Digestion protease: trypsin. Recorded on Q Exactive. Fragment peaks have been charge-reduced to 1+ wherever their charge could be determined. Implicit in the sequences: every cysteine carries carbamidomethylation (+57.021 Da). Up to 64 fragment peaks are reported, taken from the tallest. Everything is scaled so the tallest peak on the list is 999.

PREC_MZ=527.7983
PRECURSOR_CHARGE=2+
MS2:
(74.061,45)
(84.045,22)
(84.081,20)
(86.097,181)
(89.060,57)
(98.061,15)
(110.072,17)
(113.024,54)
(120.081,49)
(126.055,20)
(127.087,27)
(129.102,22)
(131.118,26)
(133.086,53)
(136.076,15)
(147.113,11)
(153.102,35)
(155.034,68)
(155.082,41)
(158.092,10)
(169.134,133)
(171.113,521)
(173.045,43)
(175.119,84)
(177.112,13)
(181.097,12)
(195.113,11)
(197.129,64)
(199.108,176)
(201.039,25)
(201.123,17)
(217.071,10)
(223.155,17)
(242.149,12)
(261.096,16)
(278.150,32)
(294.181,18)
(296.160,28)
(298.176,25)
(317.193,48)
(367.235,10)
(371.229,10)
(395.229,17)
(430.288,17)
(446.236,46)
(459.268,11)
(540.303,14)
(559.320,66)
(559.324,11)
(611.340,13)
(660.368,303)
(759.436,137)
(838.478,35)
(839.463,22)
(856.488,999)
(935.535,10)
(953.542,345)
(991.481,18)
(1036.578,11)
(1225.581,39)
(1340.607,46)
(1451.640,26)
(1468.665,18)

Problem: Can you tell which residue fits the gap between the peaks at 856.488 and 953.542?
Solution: gap=97.054; residue=proline (P); residue mass=97.053

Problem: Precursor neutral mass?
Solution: The neutral mass is 1053.582 Da, from (m/z − 1.00728) × 2.

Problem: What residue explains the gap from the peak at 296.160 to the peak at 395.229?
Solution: Between the peaks lies a gap of 99.069, matching valine (V), for which the residue mass is 99.068.

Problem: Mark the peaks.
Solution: 74.06 [a1+], 84.05 [E-H2O immonium], 86.10 [L/I immonium], 158.09 [y1-NH3+], 169.13 [int. PV-CO], 171.11 [a2+], 175.12 [y1+], 181.10 [b2-H2O+], 195.11 [int. PP], 197.13 [int. PV], 199.11 [b2+], 201.12 [int. VT], 278.15 [b3-H2O+], 294.18 [int. PPV], 296.16 [b3+], 298.18 [int. PVT], 317.19 [y3+], 367.24 [a4+], 395.23 [b4+], 446.24 [y4+], 540.30 [int. PVTLE], 559.32 [y5+], 611.34 [int. PVTLEA], 660.37 [y6+], 759.44 [y7+], 838.48 [y8-H2O+], 839.46 [y8-NH3+], 856.49 [y8+], 935.54 [y9-H2O+], 953.54 [y9+]

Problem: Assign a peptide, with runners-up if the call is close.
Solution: {"TPPVTLEAAR": "99%"}

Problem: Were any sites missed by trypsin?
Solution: There are none.

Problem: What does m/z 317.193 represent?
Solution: m/z 317.193 = y3+; the last 3 residues (AAR), charge 1+.

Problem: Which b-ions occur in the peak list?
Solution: b2, b3 and b4.

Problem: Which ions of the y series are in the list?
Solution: y1, y3, y4, y5, y6, y7, y8 and y9.